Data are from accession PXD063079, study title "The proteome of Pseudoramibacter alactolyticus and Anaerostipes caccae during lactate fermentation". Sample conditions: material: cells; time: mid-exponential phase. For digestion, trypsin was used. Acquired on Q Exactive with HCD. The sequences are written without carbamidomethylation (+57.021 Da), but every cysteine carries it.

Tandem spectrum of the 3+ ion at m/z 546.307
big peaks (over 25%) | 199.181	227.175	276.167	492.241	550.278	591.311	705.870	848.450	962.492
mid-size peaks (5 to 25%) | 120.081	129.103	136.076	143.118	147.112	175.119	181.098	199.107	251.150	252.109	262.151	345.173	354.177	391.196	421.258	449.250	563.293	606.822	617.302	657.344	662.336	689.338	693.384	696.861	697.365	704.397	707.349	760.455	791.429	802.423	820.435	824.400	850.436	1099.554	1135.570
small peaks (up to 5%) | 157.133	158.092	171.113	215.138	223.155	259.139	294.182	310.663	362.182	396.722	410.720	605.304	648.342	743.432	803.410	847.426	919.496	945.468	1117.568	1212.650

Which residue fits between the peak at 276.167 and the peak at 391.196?
Spacing 115.029 -> aspartate (D), residue mass 115.027.

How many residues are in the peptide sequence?
15 residues in total.

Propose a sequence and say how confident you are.
ILPTLHNGSIVTDTR
Confidence in the match: 99%
Could also be: none close

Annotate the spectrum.
175.119 -> y(1); 276.167 -> y(2); 391.196 -> y(3); 492.241 -> y(4); 591.311 -> y(5); 704.397 -> y(6); 791.429 -> y(7); 848.450 -> y(8); 962.492 -> y(9); 1099.554 -> y(10); 550.278 -> y(10)^2+; 1212.650 -> y(11); 606.822 -> y(11)^2+; 657.344 -> y(12)^2+; 705.870 -> y(13)^2+; 227.175 -> b(2); 158.092 -> y(1)-NH3; 259.139 -> y(2)-NH3; 945.468 -> y(9)-NH3; 648.342 -> y(12)-H2O^2+; 696.861 -> y(13)-H2O^2+; 697.365 -> y(13)-NH3^2+; 199.181 -> a(2); 171.113 -> internal PT-CO; 181.098 -> internal PT-H2O; 199.107 -> internal PT; 215.138 -> internal TL; 223.155 -> internal LH-CO; 251.150 -> internal LH; 252.109 -> internal HN; 449.250 -> internal PTLH; 563.293 -> internal PTLHN

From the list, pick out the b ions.
b2.

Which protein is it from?
Butyryl-CoA:acetate CoA-transferase (ANACAC_01149, B0MC58, Anaerostipes caccae), residues 378 to 392.